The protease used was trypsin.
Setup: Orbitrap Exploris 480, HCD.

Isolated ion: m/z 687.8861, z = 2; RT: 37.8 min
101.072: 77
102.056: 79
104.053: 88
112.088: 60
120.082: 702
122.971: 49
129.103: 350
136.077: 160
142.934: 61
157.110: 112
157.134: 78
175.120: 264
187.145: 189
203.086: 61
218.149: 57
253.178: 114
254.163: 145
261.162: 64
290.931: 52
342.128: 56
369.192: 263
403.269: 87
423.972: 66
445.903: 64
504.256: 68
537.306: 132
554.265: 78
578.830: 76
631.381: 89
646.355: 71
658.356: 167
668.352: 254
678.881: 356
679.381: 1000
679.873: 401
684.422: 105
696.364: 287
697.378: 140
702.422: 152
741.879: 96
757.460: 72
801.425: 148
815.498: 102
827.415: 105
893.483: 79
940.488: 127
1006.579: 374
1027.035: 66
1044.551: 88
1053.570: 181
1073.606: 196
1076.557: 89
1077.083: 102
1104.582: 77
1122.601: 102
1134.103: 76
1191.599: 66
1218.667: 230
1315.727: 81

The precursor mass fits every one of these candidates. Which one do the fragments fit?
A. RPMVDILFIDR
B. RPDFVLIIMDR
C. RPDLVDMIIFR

C fits best. b and y ions matched to peaks: 3 for A, 5 for B and 10 for C.

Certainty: confident
Fragment ions: {"y1": 175.12, "y7": 893.48, "y8": 1006.58, "y10": 1218.67, "b2": 254.16, "b3": 369.19, "b6": 696.36, "b7": 827.42, "b8": 940.49, "b9": 1053.57, "y1-H2O": 157.11, "y9-NH3": 1104.58, "precursor-H2O^2": 678.88, "precursor-NH3^2": 679.38, "int(IF)": 261.16, "Imm-M": 104.05, "Imm-R-NH3": 112.09, "Imm-F": 120.08}